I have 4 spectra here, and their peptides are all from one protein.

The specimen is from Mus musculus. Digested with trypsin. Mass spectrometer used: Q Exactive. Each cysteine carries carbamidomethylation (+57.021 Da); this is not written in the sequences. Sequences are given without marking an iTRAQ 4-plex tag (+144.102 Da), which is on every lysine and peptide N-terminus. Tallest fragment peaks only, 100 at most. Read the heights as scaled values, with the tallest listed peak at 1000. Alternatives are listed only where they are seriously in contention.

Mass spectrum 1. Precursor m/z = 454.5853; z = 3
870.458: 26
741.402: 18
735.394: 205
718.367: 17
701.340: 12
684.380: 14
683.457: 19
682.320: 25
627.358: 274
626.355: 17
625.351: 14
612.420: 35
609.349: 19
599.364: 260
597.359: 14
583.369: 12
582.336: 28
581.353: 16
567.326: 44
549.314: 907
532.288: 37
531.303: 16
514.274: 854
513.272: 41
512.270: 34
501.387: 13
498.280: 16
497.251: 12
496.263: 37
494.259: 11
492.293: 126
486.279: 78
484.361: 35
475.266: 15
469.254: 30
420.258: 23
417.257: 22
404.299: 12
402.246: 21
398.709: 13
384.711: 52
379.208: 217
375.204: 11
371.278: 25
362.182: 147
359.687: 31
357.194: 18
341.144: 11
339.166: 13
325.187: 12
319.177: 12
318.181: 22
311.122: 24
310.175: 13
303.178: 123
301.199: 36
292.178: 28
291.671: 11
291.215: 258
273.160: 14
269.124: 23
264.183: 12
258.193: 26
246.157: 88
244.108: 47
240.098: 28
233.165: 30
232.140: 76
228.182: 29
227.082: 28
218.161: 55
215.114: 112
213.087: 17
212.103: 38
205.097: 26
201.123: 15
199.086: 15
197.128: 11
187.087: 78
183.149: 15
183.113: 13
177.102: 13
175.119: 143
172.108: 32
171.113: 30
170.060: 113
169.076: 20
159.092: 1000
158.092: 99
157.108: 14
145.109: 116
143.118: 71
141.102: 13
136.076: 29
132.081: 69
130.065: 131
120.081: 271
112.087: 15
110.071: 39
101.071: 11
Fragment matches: 175.119 = y(1), 232.140 = y(2), 379.208 = y(3), 492.293 = y(4), 549.314 = y(5), 735.394 = y(6), 246.157 = b(1), 303.178 = b(2), 514.274 = b(4), 627.358 = b(5), 870.458 = b(7), 157.108 = y(1)-H2O, 158.092 = y(1)-NH3, 215.114 = y(2)-NH3, 362.182 = y(3)-NH3, 475.266 = y(4)-NH3, 532.288 = y(5)-NH3, 718.367 = y(6)-NH3, 359.687 = y(6)-NH3++, 496.263 = b(4)-H2O, 497.251 = b(4)-NH3, 609.349 = b(5)-H2O, 218.161 = a(1), 486.279 = a(4), 599.364 = a(5), 143.118 = internal GL-CO, 171.113 = internal GL, 177.102 = internal FG-CO, 205.097 = internal FG, 212.103 = internal PN, 244.108 = internal WG, 269.124 = internal GPN, 318.181 = internal GLF, 325.187 = internal PNL, 357.194 = internal LWG, 375.204 = internal GLFG, 112.087 = immonium R-NH3, 120.081 = immonium F, 159.092 = immonium W, 145.109 = tag ion
Ranked matches:
#1 TGPNLWGLFGR | 99%

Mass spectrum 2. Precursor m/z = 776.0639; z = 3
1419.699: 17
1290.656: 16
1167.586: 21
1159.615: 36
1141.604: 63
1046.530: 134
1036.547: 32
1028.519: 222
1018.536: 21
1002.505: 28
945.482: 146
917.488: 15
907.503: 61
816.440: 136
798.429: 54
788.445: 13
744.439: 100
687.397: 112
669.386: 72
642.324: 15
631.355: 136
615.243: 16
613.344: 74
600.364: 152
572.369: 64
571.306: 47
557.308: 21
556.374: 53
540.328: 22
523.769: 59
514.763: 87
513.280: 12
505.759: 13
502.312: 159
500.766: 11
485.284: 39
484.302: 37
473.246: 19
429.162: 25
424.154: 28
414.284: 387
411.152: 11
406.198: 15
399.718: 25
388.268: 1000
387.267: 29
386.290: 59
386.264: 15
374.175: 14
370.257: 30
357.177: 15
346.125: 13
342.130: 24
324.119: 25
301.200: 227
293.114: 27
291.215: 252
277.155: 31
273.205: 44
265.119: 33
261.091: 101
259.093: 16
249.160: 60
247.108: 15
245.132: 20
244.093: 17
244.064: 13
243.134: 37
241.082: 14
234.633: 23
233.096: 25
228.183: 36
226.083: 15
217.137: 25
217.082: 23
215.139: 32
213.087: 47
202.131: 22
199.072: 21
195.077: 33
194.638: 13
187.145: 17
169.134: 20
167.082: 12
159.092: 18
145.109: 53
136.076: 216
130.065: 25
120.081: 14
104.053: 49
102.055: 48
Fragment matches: 291.215 = y(1), 388.268 = y(2), 194.638 = y(2)++, 502.312 = y(3), 631.355 = y(4), 744.439 = y(5), 907.503 = y(6), 1036.547 = y(7), 1167.586 = y(8), 202.131 = b(1), 301.200 = b(2), 414.284 = b(3), 600.364 = b(4), 687.397 = b(5), 816.440 = b(6), 945.482 = b(7), 1046.530 = b(8), 1159.615 = b(9), 1290.656 = b(10), 1419.699 = b(11), 370.257 = y(2)-H2O, 484.302 = y(3)-H2O, 485.284 = y(3)-NH3, 613.344 = y(4)-H2O, 1018.536 = y(7)-H2O, 669.386 = b(5)-H2O, 798.429 = b(6)-H2O, 1028.519 = b(8)-H2O, 1141.604 = b(9)-H2O, 273.205 = a(2), 386.290 = a(3), 572.369 = a(4), 788.445 = a(6), 917.488 = a(7), 187.145 = internal TL-CO, 199.072 = internal SE-H2O, 215.139 = internal TL, 217.082 = internal SE, 217.137 = internal LM-CO, 226.083 = internal EN-H2O, 233.096 = internal ME-CO, 241.082 = internal EE-H2O, 243.134 = internal LE, 244.093 = internal EN, 245.132 = internal LM, 249.160 = internal YL-CO, 259.093 = internal EE, 261.091 = internal ME, 265.119 = internal EY-CO, 277.155 = internal YL, 293.114 = internal EY, 346.125 = internal SEE, 357.177 = internal LEN, 374.175 = internal LME, 406.198 = internal EYL, 424.154 = internal MEY, 102.055 = immonium E, 104.053 = immonium M, 136.076 = immonium Y, 159.092 = immonium W, 145.109 = tag ion
Ranked matches:
#1 GVIWSEETLMEYLENPK | 99%

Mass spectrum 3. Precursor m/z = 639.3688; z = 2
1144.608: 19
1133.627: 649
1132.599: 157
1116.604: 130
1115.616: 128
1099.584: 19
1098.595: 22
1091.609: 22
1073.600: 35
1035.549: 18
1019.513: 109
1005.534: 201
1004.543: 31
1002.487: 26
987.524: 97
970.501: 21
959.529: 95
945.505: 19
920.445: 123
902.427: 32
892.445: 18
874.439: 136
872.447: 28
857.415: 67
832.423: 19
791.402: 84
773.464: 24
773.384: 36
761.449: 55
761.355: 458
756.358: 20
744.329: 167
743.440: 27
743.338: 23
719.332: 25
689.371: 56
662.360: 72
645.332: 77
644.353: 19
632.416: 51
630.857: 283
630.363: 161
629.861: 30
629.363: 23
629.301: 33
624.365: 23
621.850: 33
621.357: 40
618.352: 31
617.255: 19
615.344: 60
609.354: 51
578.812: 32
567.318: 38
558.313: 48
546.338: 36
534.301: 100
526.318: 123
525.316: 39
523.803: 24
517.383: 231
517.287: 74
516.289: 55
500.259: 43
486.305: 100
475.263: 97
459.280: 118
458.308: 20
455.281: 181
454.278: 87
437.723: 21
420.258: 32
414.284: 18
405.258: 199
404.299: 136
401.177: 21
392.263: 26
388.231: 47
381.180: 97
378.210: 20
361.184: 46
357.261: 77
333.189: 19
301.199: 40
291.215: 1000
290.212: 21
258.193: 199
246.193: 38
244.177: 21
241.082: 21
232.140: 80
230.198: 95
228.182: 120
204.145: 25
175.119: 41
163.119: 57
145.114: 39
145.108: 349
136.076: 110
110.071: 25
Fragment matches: 291.215 = y(1), 404.299 = y(2), 517.383 = y(3), 632.416 = y(4), 761.449 = y(5), 459.280 = y(6)++, 523.803 = y(7)++, 232.140 = b(1), 361.184 = b(2), 517.287 = b(3), 761.355 = b(5), 381.180 = b(5)++, 874.439 = b(6), 437.723 = b(6)++, 987.524 = b(7), 743.440 = y(5)-H2O, 500.259 = b(3)-NH3, 629.301 = b(4)-NH3, 743.338 = b(5)-H2O, 744.329 = b(5)-NH3, 857.415 = b(6)-NH3, 970.501 = b(7)-NH3, 204.145 = a(1), 333.189 = a(2), 959.529 = a(7), 630.363 = precursor-H2O++, 630.857 = precursor-NH3++, 401.177 = internal RED, 145.108 = tag ion
Ranked matches:
#1 SEREDLIK | 99%

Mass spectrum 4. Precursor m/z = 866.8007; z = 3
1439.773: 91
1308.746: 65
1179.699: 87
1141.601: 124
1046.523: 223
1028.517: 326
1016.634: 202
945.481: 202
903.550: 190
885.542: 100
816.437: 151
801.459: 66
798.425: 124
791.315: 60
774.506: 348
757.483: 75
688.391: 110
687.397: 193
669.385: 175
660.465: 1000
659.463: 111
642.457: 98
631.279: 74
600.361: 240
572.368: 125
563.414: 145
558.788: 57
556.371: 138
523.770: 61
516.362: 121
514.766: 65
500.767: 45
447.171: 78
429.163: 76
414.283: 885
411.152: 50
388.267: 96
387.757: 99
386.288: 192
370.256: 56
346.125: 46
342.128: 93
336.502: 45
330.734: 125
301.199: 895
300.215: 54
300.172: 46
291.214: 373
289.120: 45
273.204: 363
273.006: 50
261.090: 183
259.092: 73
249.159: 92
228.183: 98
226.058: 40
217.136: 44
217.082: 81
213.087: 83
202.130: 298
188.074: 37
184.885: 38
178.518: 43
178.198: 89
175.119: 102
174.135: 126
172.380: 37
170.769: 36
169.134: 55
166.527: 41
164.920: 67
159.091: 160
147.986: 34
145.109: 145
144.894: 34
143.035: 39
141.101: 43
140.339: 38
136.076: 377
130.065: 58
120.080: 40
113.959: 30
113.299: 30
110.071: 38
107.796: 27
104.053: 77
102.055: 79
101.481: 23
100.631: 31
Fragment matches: 291.214 = y(1), 563.414 = y(2), 660.465 = y(3), 330.734 = y(3)++, 774.506 = y(4), 387.757 = y(4)++, 903.550 = y(5), 1016.634 = y(6), 1179.699 = y(7), 1308.746 = y(8), 1439.773 = y(9), 202.130 = b(1), 301.199 = b(2), 414.283 = b(3), 600.361 = b(4), 687.397 = b(5), 816.437 = b(6), 945.481 = b(7), 1046.523 = b(8), 642.457 = y(3)-H2O, 757.483 = y(4)-NH3, 885.542 = y(5)-H2O, 669.385 = b(5)-H2O, 798.425 = b(6)-H2O, 1028.517 = b(8)-H2O, 1141.601 = b(9)-H2O, 174.135 = a(1), 273.204 = a(2), 386.288 = a(3), 572.368 = a(4), 217.082 = internal SE, 259.092 = internal EE, 261.090 = internal ME, 300.172 = internal IW, 346.125 = internal SEE, 370.256 = internal PK, 447.171 = internal SEET, 102.055 = immonium E, 104.053 = immonium M, 136.076 = immonium Y, 159.091 = immonium W, 145.109 = tag ion
Ranked matches:
#1 GVIWSEETLMEYLENPKK | 99%

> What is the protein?
Cytochrome c, testis-specific (Cyct, P00015).

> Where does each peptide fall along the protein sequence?
TGPNLWGLFGR (29-39), GVIWSEETLMEYLENPK (57-73), GVIWSEETLMEYLENPKK (57-74), SEREDLIK (90-97).

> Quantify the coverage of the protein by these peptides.
The peptides include 37 of the 105 residues of the protein (35%).